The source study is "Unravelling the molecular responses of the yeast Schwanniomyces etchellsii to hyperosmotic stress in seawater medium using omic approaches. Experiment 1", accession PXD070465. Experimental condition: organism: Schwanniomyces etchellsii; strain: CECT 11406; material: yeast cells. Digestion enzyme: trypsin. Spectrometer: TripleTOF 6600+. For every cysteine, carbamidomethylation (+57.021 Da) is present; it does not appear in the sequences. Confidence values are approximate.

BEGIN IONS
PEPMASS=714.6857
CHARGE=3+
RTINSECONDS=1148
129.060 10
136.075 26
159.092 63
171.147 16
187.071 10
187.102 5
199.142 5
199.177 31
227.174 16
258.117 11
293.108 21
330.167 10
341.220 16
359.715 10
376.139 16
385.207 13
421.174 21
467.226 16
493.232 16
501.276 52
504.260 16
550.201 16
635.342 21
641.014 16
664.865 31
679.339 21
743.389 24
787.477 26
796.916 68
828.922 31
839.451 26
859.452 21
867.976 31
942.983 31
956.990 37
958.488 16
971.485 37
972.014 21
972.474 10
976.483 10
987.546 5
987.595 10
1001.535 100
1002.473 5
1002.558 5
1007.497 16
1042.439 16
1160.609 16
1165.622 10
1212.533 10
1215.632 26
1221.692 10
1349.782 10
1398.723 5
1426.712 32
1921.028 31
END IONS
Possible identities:
  AGEYEYTIDVPGETTNVKR [99%]
Mods: none | Calculated mass: 2141.0277 Da | Matched intensity: 35% | Measured neutral mass: 2141.035 Da | Order not fixed by the main ion series: A1-G2, Y6-T7, P11-E13, T14-R19
Assigned peaks: 359.72 = y6 2+; 1001.54 = y9; 501.28 = y9 2+; 1215.63 = y11; 664.87 = y12 2+; 796.92 = y14 2+; 942.98 = y16 2+; 1007.50 = y17 2+; 421.17 = b4; 1042.44 = b9; 330.17 = int. TID; 493.23 = int. YTID; 136.08 = imm Y